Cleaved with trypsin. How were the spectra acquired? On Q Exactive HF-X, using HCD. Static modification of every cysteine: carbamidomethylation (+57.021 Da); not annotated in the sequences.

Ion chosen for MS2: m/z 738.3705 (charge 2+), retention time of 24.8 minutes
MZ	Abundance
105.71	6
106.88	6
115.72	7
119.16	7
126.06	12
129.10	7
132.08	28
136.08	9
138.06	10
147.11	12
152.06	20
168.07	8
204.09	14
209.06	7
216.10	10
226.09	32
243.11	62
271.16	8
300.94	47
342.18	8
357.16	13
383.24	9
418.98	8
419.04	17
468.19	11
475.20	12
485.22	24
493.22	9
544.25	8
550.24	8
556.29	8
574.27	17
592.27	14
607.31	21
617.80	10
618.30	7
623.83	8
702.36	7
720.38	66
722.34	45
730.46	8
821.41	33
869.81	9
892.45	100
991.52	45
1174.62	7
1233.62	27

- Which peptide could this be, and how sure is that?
  NQNQVAVDSSNTAK [0.99]

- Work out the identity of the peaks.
  129.10: y1-H2O+; 147.11: y1+; 216.10: int. NT; 226.09: b2-NH3+; 243.11: b2+; 342.18: int. NQV; 357.16: b3+; 468.19: b4-NH3+; 485.22: b4+; 607.31: y6+; 722.34: y7+; 821.41: y8+; 892.45: y9+; 991.52: y10+; 1233.62: y12+

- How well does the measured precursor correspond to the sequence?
  m/z (calc) = 738.3579; error = +17.1 ppm.